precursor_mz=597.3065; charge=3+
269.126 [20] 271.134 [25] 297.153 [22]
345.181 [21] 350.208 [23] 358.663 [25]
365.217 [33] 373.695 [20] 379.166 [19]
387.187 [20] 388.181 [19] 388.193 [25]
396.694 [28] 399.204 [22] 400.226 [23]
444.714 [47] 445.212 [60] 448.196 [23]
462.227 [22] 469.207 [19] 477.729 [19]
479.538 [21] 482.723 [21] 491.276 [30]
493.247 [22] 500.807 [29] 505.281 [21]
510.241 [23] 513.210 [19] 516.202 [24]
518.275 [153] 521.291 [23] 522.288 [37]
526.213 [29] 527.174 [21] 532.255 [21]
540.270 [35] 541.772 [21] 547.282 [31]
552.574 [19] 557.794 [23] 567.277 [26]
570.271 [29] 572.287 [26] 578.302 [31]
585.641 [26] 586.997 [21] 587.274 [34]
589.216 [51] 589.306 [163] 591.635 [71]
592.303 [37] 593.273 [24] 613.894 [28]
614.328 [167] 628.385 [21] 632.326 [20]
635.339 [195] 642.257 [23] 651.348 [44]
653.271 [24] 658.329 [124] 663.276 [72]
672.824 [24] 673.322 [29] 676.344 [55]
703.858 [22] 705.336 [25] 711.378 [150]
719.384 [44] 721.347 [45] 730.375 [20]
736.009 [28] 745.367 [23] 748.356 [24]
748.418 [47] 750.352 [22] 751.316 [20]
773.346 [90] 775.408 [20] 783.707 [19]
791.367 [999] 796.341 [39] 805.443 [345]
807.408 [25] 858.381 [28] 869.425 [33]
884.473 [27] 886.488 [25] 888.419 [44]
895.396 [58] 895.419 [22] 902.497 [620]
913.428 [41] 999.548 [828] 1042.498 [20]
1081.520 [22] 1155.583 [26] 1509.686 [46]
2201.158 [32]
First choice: KFGNAASDPPGINTATTK
Posterior probability: 0.99
Other contenders: none in contention
Molecular formula: C77H124N22O27
Error: -1.6 ppm
Matched intensity: 65%
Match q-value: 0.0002
Neutral mass: 1788.898 Da
Residues the ladder does not order: K1-A5, T14-A15, T16-K18
Identified fragments: 521.29 (y5), 635.34 (y6), 748.42 (y7), 805.44 (y8), 902.50 (y9), 999.55 (y10), 557.79 (y11^2), 518.28 (b5), 589.31 (b6), 676.34 (b7), 791.37 (b8), 888.42 (b9), 444.71 (b9^2), 493.25 (b10^2), 1042.50 (b11), 1155.58 (b12), 578.30 (b12^2), 721.35 (b15^2), 884.47 (y9-H2O), 491.28 (y10-H2O^2), 592.30 (y12-H2O^2), 572.29 (b6-NH3), 658.33 (b7-H2O), 773.35 (b8-H2O), 387.19 (b8-H2O^2), 591.64 (precursor-NH3^3), 365.22 (int(PPGI)), 388.18 (int(NTAT))

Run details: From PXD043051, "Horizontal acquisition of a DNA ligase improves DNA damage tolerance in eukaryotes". The sample is from Adineta vaga. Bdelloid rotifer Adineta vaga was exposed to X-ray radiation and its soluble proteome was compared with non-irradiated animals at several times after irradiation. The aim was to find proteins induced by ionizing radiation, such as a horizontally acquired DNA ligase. The proteins had been digested by trypsin. The instrument in this experiment was timsTOF Pro.